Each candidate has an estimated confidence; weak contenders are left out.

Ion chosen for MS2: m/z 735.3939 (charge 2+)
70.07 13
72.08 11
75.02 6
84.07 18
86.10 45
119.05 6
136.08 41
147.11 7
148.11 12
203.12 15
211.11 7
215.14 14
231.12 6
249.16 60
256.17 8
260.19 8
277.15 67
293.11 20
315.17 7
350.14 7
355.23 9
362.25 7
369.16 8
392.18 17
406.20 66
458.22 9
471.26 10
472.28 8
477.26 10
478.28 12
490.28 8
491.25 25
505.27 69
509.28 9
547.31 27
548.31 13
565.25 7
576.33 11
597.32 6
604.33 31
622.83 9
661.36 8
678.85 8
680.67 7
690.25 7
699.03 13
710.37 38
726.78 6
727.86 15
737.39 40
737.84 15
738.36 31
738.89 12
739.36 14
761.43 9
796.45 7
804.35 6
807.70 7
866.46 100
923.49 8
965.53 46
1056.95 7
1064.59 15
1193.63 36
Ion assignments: 72.08 = Imm-V, 86.10 = Imm-L/I, 136.08 = Imm-Y, 147.11 = y1, 215.14 = int TL, 249.16 = a2, 260.19 = y2, 277.15 = b2, 293.11 = int YE, 355.23 = int VVGV, 392.18 = int YEV, 406.20 = b3, 472.28 = y4-H2O, 490.28 = y4, 491.25 = int YEVV, 505.27 = b4, 547.31 = y5, 576.33 = a5, 597.32 = y11(2+), 604.33 = b5, 661.36 = b6, 678.85 = y12(2+), 710.37 = y6, 866.46 = y8, 923.49 = b8, 965.53 = y9, 1064.59 = y10, 1193.63 = y11
Assignment: LYEVVGVYGETLK [almost certain]
PTMs: none | Precursor error: -5.5 ppm | Matched intensity: 67% | Cleavages seen: 11 of 12 | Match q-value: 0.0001 | Protein match: Cyanate hydratase (cynS, G4SVJ5) | Location: 101-113 | Protein's organism: Methylotuvimicrobium alcaliphilum | Stretches of unproven order: E10-T11

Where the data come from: The sample was prepared from Methylotuvimicrobium alcaliphilum 20Z. The sample: material: cells; medium: Pi medium with methane. Protein cleavage by trypsin. The measurements were made on 6550 iFunnel Q-TOF LC/MS.